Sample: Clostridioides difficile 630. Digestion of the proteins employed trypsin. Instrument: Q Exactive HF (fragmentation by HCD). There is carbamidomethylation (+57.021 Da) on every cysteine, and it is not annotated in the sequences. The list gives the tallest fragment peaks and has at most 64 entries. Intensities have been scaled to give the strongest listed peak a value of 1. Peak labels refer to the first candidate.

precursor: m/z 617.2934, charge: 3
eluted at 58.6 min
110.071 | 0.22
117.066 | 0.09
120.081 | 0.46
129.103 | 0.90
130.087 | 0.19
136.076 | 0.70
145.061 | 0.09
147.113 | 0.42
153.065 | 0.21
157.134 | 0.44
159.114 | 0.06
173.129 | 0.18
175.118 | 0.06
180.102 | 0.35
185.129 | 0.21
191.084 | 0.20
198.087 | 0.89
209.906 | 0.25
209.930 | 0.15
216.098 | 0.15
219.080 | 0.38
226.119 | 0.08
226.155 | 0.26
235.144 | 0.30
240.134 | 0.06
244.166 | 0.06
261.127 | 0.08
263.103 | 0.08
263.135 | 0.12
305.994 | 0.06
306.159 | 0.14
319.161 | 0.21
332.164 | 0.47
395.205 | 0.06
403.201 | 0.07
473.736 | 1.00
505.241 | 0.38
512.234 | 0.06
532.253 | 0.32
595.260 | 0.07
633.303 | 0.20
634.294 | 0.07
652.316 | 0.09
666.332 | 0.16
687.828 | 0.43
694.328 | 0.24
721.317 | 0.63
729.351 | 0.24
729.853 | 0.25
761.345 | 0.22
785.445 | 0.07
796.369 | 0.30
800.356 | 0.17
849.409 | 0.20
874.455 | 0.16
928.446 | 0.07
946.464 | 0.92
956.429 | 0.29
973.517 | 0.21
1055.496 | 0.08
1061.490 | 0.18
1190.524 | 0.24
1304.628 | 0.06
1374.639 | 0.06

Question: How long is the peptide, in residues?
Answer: It has 17 residues.

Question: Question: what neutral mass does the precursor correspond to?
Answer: From (m/z − 1.00728) × 3 we get 1848.858 Da.

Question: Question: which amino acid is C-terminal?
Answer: K, lysine.

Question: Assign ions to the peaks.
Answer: a2 (117.066), y1-H2O (129.103), y1-NH3 (130.087), b2 (145.061), y1 (147.113), internal-AL-CO (157.134), internal-AL (185.129), internal-M[Oxidation]A-CO (191.084), b3-H2O (198.087), b3 (216.098), internal-M[Oxidation]A (219.080), internal-PK (226.155), internal-LM[Oxidation] (261.127), y3 (319.161), internal-ALM[Oxidation] (332.164), internal-ALM[Oxidation]A (403.201), y8^2+ (473.736), y4 (505.241), y5 (634.294), y11^2+ (652.316), y12^2+ (687.828), y6 (721.317), y13-CH4SO^2+ (729.351), y13-CH4SO^2+ iso1 (729.853), y13^2+ (761.345), y7 (849.409), y8-H2O (928.446), y8 (946.464), y9 (1061.490), y10 (1190.524), y12 (1374.639)

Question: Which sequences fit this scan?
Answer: GSALM[Oxidation]ALEDPKSEWGDK 99%

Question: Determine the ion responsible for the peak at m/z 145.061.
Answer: Ion: b2. m/z: 145.061. Corresponds to the first 2 residues (GS), charge 1+.

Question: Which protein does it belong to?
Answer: Elongation factor Tu (tuf1, Q18CE4), residues 174 to 190.

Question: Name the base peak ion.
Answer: At m/z 473.736 the ion is y8^2+, which denotes the last 8 residues (PKSEWGDK), charge 2+.